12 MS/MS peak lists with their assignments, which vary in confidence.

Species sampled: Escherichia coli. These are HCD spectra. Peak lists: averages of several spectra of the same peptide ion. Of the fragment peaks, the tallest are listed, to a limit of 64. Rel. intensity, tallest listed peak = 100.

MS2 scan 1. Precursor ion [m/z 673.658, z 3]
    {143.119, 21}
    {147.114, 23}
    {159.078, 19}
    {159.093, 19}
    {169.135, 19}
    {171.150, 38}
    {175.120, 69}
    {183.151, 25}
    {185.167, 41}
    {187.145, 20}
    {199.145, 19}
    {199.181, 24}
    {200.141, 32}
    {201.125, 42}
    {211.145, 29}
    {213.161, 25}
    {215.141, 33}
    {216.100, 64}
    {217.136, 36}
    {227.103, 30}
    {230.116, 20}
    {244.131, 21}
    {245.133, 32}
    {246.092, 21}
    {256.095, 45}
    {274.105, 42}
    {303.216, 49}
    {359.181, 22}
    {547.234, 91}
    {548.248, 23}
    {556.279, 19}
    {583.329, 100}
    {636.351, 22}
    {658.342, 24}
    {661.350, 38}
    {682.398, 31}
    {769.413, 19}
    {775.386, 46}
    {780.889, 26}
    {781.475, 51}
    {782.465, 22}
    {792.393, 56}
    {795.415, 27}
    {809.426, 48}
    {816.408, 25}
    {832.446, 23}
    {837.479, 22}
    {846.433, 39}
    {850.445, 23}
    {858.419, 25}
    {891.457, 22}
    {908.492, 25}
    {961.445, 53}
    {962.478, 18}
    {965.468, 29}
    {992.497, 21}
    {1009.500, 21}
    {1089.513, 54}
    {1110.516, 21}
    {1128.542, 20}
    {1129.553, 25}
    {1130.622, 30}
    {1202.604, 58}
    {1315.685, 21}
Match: ASDLAN[Deamidated]MLLQDAGWNDKR
Assignment confidence: 99%
Competing matches: -
Stretches of unproven order: A1-S2, L4-M7, G13-D16
Interpreted peaks: [(175.120, "y_1"), (303.216, "y_2"), (775.386, "y_6"), (846.433, "y_7"), (961.445, "y_8"), (1089.513, "y_9"), (1202.604, "y_10"), (1315.685, "y_11"), (658.342, "y_11++"), (159.078, "b_2"), (274.105, "b_3"), (965.468, "y_17-H2O++"), (256.095, "b_3-H2O"), (159.093, "W immonium")]

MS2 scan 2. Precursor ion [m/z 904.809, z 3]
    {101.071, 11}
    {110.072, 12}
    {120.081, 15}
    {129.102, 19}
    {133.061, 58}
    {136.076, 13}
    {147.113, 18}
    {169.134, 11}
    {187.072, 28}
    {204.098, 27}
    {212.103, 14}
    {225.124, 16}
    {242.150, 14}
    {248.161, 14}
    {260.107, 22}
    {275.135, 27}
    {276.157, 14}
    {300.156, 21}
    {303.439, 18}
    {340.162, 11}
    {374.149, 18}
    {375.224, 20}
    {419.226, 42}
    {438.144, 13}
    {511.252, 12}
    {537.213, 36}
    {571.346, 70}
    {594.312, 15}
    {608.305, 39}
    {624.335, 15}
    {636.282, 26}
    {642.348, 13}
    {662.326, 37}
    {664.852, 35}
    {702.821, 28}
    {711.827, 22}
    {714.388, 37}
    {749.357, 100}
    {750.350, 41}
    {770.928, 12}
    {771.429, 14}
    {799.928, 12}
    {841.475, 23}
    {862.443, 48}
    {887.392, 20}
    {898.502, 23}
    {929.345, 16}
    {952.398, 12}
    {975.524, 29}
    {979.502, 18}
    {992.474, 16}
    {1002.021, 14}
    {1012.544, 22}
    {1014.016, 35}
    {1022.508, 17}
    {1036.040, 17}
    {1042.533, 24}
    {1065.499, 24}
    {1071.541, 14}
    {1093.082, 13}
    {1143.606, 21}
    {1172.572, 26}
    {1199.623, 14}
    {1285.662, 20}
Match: DAIQTLIAHDHLVIC[Carbamidomethyl]NGGGGVPVVEK
Assignment confidence: 99%
Competing matches: -
Stretches of unproven order: D1-A2, Q4-L6, A8-H11, G18-V21, P22-V23
Interpreted peaks: [(147.113, "y_1"), (276.157, "y_2"), (375.224, "y_3"), (571.346, "y_5"), (841.475, "y_9"), (898.502, "y_10"), (1012.544, "y_11"), (1172.572, "y_12"), (1285.662, "y_13"), (979.502, "y_19++"), (1036.040, "y_20++"), (187.072, "b_2"), (300.156, "b_3"), (642.348, "b_6"), (608.305, "b_11++"), (664.852, "b_12++"), (714.388, "b_13++"), (770.928, "b_14++"), (1071.541, "b_21++"), (129.102, "y_1-H2O"), (511.252, "b_5-H2O"), (624.335, "b_6-H2O"), (101.071, "Q immonium"), (110.072, "H immonium"), (771.429, "b_14++ M+1")]

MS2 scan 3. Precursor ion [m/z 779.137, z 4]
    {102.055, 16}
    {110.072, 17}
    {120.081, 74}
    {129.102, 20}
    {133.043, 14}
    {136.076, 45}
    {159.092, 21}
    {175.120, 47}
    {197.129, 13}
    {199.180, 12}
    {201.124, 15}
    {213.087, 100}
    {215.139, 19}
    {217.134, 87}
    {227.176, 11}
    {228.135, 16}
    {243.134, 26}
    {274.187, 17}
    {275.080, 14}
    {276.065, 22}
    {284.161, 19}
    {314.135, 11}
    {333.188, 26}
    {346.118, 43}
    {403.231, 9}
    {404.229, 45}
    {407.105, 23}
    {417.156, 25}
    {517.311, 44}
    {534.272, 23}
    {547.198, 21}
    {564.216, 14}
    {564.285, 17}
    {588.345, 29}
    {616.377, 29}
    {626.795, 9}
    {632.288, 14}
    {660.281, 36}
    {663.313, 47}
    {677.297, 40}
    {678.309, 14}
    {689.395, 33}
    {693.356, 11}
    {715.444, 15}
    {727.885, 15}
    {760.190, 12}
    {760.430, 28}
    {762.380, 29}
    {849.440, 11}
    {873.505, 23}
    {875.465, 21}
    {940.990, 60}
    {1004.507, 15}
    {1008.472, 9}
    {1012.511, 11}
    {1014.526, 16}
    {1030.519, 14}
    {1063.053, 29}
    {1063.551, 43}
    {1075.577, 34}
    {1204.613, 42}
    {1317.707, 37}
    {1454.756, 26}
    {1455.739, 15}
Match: C[Carbamidomethyl]N[Deamidated]AAFLPDVPFPDTLHLESDLATALAASR
Assignment confidence: 99%
Competing matches: -
Stretches of unproven order: C1-N2, A3-V9, P12-L15, S19-D20, A27-S28
Interpreted peaks: [(175.120, "y_1"), (333.188, "y_3"), (404.229, "y_4"), (517.311, "y_5"), (588.345, "y_6"), (689.395, "y_7"), (760.430, "y_8"), (873.505, "y_9"), (1075.577, "y_11"), (1204.613, "y_12"), (1317.707, "y_13"), (1454.756, "y_14"), (727.885, "y_14++"), (940.990, "y_18++"), (1014.526, "y_19++"), (1063.053, "y_20++"), (276.065, "b_2"), (547.198, "b_5-H2O"), (660.281, "b_6-H2O"), (133.043, "a_1"), (197.129, "int VP"), (213.087, "int PD"), (215.139, "int TL"), (243.134, "int LE"), (314.135, "int PDT"), (403.231, "int AAFL"), (564.285, "int PDTLH"), (102.055, "E immonium"), (110.072, "H immonium"), (120.081, "F immonium"), (1063.551, "y_20++ M+1"), (1455.739, "y_14 M+1")]

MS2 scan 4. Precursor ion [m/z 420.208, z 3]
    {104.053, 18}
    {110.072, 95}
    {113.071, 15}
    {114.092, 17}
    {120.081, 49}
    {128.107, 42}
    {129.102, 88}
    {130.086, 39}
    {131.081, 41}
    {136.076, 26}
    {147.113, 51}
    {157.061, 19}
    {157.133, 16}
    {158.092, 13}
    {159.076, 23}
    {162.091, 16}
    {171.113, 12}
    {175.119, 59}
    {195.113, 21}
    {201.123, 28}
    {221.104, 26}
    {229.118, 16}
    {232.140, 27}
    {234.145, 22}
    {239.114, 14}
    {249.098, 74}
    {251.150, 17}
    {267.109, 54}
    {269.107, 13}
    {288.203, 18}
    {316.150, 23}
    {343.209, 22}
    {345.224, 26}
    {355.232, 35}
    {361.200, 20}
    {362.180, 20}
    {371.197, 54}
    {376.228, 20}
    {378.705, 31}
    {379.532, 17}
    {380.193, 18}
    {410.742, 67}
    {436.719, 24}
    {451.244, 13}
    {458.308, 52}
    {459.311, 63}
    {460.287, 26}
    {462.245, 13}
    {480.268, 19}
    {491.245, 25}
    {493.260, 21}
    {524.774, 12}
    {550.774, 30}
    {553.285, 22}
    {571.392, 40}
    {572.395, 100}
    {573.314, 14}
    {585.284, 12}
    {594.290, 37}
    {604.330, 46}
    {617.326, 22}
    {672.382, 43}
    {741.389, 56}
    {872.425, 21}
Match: ASDLMHLEQSK
Assignment confidence: 99%
Competing matches: -
Stretches of unproven order: E8-Q9
Interpreted peaks: [(147.113, "y_1"), (234.145, "y_2"), (491.245, "y_4"), (604.330, "y_5"), (741.389, "y_6"), (371.197, "y_6++"), (872.425, "y_7"), (436.719, "y_7++"), (493.260, "y_8++"), (550.774, "y_9++"), (594.290, "y_10++"), (159.076, "b_2"), (129.102, "y_1-H2O"), (130.086, "y_1-NH3"), (585.284, "y_10-H2O++"), (131.081, "a_2"), (316.150, "int SDL"), (362.180, "int HLE-H2O"), (380.193, "int HLE"), (104.053, "M immonium"), (110.072, "H immonium")]

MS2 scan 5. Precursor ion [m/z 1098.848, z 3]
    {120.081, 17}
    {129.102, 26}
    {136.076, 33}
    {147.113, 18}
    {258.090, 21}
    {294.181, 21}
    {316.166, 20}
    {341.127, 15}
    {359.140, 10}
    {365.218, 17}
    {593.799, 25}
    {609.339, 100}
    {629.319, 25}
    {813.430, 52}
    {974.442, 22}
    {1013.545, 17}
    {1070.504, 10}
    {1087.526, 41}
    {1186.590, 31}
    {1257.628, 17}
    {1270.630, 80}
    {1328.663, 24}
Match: C[Pyro-carbamidomethyl]TKPGGYNLIVAAMDTADYPC[Carbamidomethyl]TVGFPFAFK
Assignment confidence: 90%
Competing matches: -
Stretches of unproven order: C1-L9, M14-Y19, P20-C21, T22-V23, G24-F25, P26-F27
Interpreted peaks: [(147.113, "y_1"), (294.181, "y_2"), (365.218, "y_3"), (609.339, "y_5"), (813.430, "y_7"), (1013.545, "y_9"), (1270.630, "y_11"), (974.442, "b_9"), (1087.526, "b_10"), (1186.590, "b_11"), (593.799, "b_11++"), (1257.628, "b_12"), (629.319, "b_12++"), (1328.663, "b_13"), (129.102, "y_1-H2O"), (1070.504, "b_10-NH3"), (258.090, "int PC[Carbamidomethyl]"), (316.166, "int PFA"), (341.127, "int PC[Carbamidomethyl]T-H2O"), (359.140, "int PC[Carbamidomethyl]T"), (120.081, "F immonium"), (136.076, "Y immonium")]

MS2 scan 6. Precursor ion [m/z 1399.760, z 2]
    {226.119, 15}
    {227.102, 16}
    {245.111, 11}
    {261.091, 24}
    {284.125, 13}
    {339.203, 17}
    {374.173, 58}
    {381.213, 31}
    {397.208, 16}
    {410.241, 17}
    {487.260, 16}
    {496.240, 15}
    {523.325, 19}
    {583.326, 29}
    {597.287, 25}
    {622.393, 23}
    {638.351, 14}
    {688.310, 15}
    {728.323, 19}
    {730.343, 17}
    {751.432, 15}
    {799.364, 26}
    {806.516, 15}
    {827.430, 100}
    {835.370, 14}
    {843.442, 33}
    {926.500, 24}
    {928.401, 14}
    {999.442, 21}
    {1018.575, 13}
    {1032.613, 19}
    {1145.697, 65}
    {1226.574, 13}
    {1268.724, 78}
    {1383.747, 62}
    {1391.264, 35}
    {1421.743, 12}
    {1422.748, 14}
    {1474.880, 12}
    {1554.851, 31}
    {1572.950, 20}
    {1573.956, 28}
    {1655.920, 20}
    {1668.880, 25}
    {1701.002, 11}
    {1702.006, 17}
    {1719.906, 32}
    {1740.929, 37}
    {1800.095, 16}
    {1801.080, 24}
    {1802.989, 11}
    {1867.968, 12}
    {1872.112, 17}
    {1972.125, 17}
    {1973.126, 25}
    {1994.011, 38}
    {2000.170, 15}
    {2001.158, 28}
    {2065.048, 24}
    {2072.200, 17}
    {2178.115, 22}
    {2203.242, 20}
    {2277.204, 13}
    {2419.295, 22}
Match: APQILVLAPTRELAVQVAEAMTDFSK
Assignment confidence: 99%
Competing matches: -
Stretches of unproven order: A1-I4, L7-A8, P9-V15, F24-K26
Interpreted peaks: [(381.213, "y_3"), (496.240, "y_4"), (597.287, "y_5"), (728.323, "y_6"), (799.364, "y_7"), (928.401, "y_8"), (999.442, "y_9"), (1226.574, "y_11"), (410.241, "b_4"), (523.325, "b_5"), (622.393, "b_6"), (806.516, "b_8"), (1572.950, "b_15"), (1701.002, "b_16"), (1800.095, "b_17"), (2000.170, "b_19"), (1391.264, "parent-NH3++"), (339.203, "int PQI"), (1573.956, "b_15 M+1"), (1702.006, "b_16 M+1"), (1801.080, "b_17 M+1"), (2001.158, "b_19 M+1")]

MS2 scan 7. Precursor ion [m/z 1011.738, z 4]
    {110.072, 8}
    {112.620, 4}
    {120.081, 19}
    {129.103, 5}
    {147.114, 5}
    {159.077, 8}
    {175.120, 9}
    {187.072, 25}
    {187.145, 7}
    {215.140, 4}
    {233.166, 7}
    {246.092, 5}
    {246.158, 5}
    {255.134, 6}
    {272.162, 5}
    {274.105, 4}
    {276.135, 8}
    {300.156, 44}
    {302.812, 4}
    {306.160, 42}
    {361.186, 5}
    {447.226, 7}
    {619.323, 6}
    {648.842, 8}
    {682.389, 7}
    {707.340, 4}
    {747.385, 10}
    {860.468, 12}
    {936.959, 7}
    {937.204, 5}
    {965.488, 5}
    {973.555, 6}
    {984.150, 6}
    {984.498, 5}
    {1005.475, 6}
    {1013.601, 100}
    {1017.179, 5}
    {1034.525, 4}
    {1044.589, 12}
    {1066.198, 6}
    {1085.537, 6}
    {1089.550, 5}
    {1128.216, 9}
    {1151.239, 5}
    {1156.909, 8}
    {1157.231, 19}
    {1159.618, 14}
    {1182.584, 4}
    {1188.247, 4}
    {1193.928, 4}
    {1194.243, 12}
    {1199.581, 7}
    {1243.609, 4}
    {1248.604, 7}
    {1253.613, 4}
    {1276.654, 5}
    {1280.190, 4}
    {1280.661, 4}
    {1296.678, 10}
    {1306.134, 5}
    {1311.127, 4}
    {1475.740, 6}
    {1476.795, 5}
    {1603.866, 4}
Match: DALFQSDAFVSKLEEGHTN[Deamidated]EVNSEVHDALLQVVDMR
Assignment confidence: 55%
Competing matches: DALFQSDAFVSKLEEGHTNEVN[Deamidated]SEVHDALLQVVDMR, probability 45%
Interpreted peaks (top candidate): [(175.120, "y_1"), (306.160, "y_2"), (619.323, "y_5"), (747.385, "y_6"), (860.468, "y_7"), (973.555, "y_8"), (1044.589, "y_9"), (1159.618, "y_10"), (1296.678, "y_11"), (648.842, "y_11++"), (1085.537, "y_19++"), (1182.584, "y_21++"), (984.150, "y_26+++"), (1017.179, "y_27+++"), (1066.198, "y_28+++"), (1128.216, "y_30+++"), (1157.231, "y_31+++"), (936.959, "y_33++++"), (187.072, "b_2"), (300.156, "b_3"), (447.226, "b_4"), (159.077, "a_2"), (272.162, "a_3"), (274.105, "int SDA"), (276.135, "int FQ"), (110.072, "H immonium"), (120.081, "F immonium"), (937.204, "y_33++++ M+1"), (984.498, "y_26+++ M+1")]

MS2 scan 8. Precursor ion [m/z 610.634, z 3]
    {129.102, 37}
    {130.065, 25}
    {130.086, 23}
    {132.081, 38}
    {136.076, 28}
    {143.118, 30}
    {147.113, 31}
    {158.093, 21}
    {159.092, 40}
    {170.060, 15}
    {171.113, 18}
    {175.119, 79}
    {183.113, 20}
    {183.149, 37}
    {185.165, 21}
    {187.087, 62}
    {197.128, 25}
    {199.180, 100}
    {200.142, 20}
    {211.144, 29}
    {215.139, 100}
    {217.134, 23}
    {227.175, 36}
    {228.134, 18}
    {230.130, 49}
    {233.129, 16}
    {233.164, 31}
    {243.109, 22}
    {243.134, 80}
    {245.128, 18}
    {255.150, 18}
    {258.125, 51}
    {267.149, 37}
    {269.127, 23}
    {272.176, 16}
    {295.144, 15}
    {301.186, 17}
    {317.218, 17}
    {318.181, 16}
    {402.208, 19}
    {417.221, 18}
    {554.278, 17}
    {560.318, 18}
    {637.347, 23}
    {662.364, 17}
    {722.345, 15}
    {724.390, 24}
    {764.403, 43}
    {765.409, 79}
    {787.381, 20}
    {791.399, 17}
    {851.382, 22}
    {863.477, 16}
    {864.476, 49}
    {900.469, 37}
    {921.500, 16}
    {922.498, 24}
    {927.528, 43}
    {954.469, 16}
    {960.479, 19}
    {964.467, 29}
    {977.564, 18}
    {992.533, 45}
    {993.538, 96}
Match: ASQVAEEAADAAQELAQK
Assignment confidence: 60%
Competing matches: something unlisted, probability 40%
Interpreted peaks: [(147.113, "y_1"), (129.102, "y_1-H2O"), (130.086, "y_1-NH3"), (269.127, "b_3-H2O")]

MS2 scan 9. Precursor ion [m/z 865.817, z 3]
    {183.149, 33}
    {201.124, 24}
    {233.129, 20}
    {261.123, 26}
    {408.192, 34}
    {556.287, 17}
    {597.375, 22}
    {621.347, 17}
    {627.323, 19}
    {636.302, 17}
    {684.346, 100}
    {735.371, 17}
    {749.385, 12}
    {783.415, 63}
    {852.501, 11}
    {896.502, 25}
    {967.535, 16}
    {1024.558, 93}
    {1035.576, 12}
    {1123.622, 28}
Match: DIPYFLVPLFGPIVGAIVGAFAYR
Assignment confidence: 90%
Competing matches: -
Stretches of unproven order: D1-F5, V7-I13, F21-R24
Interpreted peaks: [(556.287, "y_4"), (627.323, "y_5"), (684.346, "y_6"), (783.415, "y_7"), (896.502, "y_8"), (967.535, "y_9"), (1024.558, "y_10"), (1123.622, "y_11"), (636.302, "b_5"), (749.385, "b_6"), (201.124, "a_2"), (233.129, "int PY-CO"), (261.123, "int PY"), (408.192, "int PYF")]

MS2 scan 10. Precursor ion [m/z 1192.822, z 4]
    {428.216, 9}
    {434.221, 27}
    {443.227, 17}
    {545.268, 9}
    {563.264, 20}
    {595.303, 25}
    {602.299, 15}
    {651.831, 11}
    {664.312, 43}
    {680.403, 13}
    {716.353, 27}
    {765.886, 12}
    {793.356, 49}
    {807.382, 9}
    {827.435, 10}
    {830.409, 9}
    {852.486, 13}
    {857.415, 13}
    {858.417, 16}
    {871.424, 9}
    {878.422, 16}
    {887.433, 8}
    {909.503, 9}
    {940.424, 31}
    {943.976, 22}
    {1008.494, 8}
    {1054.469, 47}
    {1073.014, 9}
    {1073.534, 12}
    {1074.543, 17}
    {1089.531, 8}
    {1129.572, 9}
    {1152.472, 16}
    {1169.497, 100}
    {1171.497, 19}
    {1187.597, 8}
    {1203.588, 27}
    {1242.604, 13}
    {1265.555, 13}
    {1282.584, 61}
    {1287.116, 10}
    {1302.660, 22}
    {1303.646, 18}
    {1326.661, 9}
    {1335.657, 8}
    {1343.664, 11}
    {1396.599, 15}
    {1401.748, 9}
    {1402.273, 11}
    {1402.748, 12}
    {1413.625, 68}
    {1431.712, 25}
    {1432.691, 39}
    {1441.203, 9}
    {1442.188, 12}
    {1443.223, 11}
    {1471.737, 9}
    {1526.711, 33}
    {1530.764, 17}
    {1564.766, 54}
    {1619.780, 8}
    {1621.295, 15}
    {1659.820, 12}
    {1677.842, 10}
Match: ASWLHPDAPVEVEVEN[Deamidated]LEELDEALKAGADIIMLDNFETEQMR
Assignment confidence: 99%
Competing matches: -
Stretches of unproven order: A1-H5, P6-D7, P9-V10, N16-L17, E18-I30, Q40-R42
Interpreted peaks: [(434.221, "y_3"), (563.264, "y_4"), (664.312, "y_5"), (793.356, "y_6"), (940.424, "y_7"), (1054.469, "y_8"), (1169.497, "y_9"), (1282.584, "y_10"), (1413.625, "y_11"), (1526.711, "y_12"), (1441.203, "y_25++"), (1619.780, "y_28++"), (595.303, "b_5"), (807.382, "b_7"), (878.422, "b_8"), (1074.543, "b_10"), (1203.588, "b_11"), (602.299, "b_11++"), (1302.660, "b_12"), (651.831, "b_12++"), (1431.712, "b_13"), (716.353, "b_13++"), (1530.764, "b_14"), (765.886, "b_14++"), (1659.820, "b_15"), (830.409, "b_15++"), (1152.472, "y_9-NH3"), (1265.555, "y_10-NH3"), (1396.599, "y_11-NH3"), (1089.531, "y_19-NH3++"), (1303.646, "y_23-NH3++"), (1432.691, "y_25-NH3++")]

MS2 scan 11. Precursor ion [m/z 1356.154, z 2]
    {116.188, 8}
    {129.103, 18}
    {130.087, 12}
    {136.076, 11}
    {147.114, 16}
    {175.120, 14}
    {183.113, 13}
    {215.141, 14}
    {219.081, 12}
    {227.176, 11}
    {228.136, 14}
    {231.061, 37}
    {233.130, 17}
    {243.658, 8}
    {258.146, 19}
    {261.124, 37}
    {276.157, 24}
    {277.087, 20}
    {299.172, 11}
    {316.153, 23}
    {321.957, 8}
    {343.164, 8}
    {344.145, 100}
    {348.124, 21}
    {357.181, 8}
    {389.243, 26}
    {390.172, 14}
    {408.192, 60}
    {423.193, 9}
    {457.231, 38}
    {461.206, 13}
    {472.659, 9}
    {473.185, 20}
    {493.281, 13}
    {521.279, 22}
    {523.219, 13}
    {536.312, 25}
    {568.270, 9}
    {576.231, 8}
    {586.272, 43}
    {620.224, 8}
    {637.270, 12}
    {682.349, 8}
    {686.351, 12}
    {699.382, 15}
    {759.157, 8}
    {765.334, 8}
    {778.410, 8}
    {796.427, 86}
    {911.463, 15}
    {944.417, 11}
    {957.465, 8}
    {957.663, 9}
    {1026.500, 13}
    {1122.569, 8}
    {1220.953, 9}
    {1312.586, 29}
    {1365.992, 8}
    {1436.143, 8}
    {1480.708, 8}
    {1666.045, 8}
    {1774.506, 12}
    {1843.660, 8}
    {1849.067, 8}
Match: DDLLEVAM[Oxidation]ELENIALN[Deamidated]DPYFIEK
Assignment confidence: 95%
Competing matches: -
Stretches of unproven order: V6-L15
Interpreted peaks: [(147.114, "y_1"), (276.157, "y_2"), (389.243, "y_3"), (536.312, "y_4"), (699.382, "y_5"), (796.427, "y_6"), (911.463, "y_7"), (1026.500, "y_8"), (231.061, "b_2"), (344.145, "b_3"), (457.231, "b_4"), (586.272, "b_5"), (129.103, "y_1-H2O"), (130.087, "y_1-NH3"), (258.146, "y_2-H2O"), (682.349, "y_5-NH3"), (778.410, "y_6-H2O"), (1122.569, "y_9-NH3"), (568.270, "b_5-H2O"), (316.153, "a_3"), (219.081, "int AM[Oxidation]"), (227.176, "int LL"), (228.136, "int NI"), (233.130, "int PY-CO"), (261.124, "int PY"), (277.087, "int M[Oxidation]E"), (299.172, "int NIA"), (348.124, "int AM[Oxidation]E"), (357.181, "int LEN"), (390.172, "int M[Oxidation]EL"), (408.192, "int PYF"), (461.206, "int AM[Oxidation]EL"), (521.279, "int PYFI"), (523.219, "int DPYF"), (136.076, "Y immonium")]

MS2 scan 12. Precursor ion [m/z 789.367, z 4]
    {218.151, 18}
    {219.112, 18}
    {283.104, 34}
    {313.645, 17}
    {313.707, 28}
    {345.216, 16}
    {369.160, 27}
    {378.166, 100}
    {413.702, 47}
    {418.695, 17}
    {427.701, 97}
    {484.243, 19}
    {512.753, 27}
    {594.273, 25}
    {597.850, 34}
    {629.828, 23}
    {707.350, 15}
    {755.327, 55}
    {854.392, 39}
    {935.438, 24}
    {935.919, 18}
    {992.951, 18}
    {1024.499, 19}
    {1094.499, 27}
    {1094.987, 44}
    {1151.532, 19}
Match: C[Carbamidomethyl]RHATEVLGFDVC[Carbamidomethyl]LDHHADDFAEQLAK
Assignment confidence: 60%
Competing matches: something unlisted, probability 40%
Interpreted peaks: [(218.151, "y_2"), (1094.499, "y_19++"), (313.645, "b_5++"), (755.327, "b_6"), (378.166, "b_6++"), (854.392, "b_7"), (427.701, "b_7++"), (484.243, "b_8++"), (1024.499, "b_9"), (512.753, "b_9++"), (369.160, "b_6-H2O++"), (418.695, "b_7-H2O++"), (219.112, "int FA"), (1094.987, "y_19++ M+1")]